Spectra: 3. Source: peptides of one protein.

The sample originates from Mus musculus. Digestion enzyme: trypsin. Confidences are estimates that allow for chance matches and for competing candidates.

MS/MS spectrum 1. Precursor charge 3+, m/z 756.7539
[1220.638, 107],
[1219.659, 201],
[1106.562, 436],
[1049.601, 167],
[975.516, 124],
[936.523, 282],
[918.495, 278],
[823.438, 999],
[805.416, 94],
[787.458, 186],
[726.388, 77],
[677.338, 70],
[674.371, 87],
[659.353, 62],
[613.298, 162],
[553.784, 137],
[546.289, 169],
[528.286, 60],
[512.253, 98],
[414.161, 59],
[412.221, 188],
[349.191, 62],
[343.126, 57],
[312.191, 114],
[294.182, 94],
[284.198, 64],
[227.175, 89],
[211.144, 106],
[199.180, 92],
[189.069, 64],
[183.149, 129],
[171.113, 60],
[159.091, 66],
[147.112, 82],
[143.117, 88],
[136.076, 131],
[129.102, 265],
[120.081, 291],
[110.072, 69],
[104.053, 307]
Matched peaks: y1 +K 147.112 | y3 +AM 349.191 | y4 +Y 512.253 | y5 +T 613.298 | y6 +L 726.388 | y7 +P 823.438 | y7++ 412.221 | y8 +L 936.523 | y9 +L 1049.601 | b2 +MG 189.069 | b6 674.371 | b7 +L 787.458 | b8 +M 918.495 | b10 +MG 1106.562 | b10++ 553.784 | b11 +L 1219.659 | y1-H2O 129.102 | y7-H2O 805.416 | GL-CO internal 143.117 | GL internal 171.113 | LP-CO internal 183.149 | LL-CO internal 199.180 | LP internal 211.144 | LL internal 227.175 | GLL internal 284.198 | PLT-H2O internal 294.182 | PLT internal 312.191 | PLTYA internal 546.289 | PLTYAM internal 677.338 | immonium M 104.053 | immonium Y 136.076
Candidate peptides:
#1 MGLKMLLMMGLLLPLTYAMK	almost certain

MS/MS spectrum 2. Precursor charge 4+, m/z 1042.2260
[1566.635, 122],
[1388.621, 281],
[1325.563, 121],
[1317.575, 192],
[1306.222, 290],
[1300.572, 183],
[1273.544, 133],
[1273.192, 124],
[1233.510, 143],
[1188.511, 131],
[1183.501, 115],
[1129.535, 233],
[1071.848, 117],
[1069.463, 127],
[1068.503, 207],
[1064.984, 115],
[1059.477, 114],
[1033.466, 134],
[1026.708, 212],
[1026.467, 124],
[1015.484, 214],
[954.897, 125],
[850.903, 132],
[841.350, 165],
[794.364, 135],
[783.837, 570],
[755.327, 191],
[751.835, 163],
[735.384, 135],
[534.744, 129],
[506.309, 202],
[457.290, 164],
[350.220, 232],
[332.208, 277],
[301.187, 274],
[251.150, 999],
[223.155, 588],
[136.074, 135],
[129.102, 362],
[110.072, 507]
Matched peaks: y3 +PGK 301.187 | y4 +R 457.290 | y6 +FM 735.384 | y9 +GEM(+15.99) 1068.503 | y9++ 534.744 | y10 +D 1183.501 | y13++ +PND 755.327 | y14++ +G 783.837 | y15++ +D 841.350 | y17++ +VQ 954.897 | y22++ 1233.510 | b2 +HL 251.150 | b3 +V 350.220 | b5 +GV 506.309 | b9 1059.477 | b11 +EE 1317.575 | b12 +A 1388.621 | b14++ +KA 794.364 | b15++ +L 850.903 | b18++ +AEE 1015.484 | b20++ +VE 1129.535 | b28+++ 1033.466 | y1-H2O 129.102 | y14-CH4SO++ 751.835 | b3-H2O 332.208 | a2 223.155 | immonium H 110.072 | immonium Y 136.074
Candidate peptides:
#1 HLVGVC(+57.02)YTEEEAKALAEEVEVQDGPNDDGEM(+15.99)FMRPGK	highly likely
#2 HLVGVC(+57.02)YTEEEAKALAEEVEVQDGPNDDGEMFM(+15.99)RPGK	less likely

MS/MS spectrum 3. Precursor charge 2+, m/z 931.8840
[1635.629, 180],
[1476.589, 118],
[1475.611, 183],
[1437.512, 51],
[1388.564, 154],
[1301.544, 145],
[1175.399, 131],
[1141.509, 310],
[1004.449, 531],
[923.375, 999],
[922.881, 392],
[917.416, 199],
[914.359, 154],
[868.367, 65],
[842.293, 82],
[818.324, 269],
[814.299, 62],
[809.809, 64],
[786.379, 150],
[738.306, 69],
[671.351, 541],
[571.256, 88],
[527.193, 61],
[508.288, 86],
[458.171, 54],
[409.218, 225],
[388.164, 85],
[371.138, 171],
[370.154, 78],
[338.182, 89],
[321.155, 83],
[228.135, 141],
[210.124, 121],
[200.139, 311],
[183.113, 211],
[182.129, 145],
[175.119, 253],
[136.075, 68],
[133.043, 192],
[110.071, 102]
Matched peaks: y1 +R 175.119 | y2 +Y 338.182 | y3 +A 409.218 | y4 +V 508.288 | y5 +Y 671.351 | y6 +D 786.379 | y7 +M 917.416 | y8 +S 1004.449 | y9 +H 1141.509 | y9++ 571.256 | y10 +C(+57.02) 1301.544 | y11 +S 1388.564 | y12 +S 1475.611 | y12++ 738.306 | y13 +C(+57.02) 1635.629 | y13++ 818.324 | b2 +QV 228.135 | b3 +C(+57.02) 388.164 | y2-NH3 321.155 | y13-NH3++ 809.809 | b2-H2O 210.124 | b3-H2O 370.154 | b3-NH3 371.138 | b4-NH3 458.171 | b7-NH3 842.293 | b10-NH3 1175.399 | b12-NH3 1437.512 | a2 200.139 | p-H2O++ 922.881 | p-NH3++ 923.375 | immonium H 110.071 | immonium C(cam) 133.043 | immonium Y 136.075
Candidate peptides:
#1 QVC(+57.02)SSC(+57.02)HSMDYVAYR	almost certain

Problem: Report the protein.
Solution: Cytochrome c1, heme protein, mitochondrial (Cyc1, Q9D0M3).

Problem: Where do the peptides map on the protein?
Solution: QVCSSCHSMDYVAYR (119-133), HLVGVCYTEEEAKALAEEVEVQDGPNDDGEMFMRPGK (134-170), MGLKMLLMMGLLLPLTYAMK (288-307).

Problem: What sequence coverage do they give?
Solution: Sequence coverage: 72/325 residues, 22%.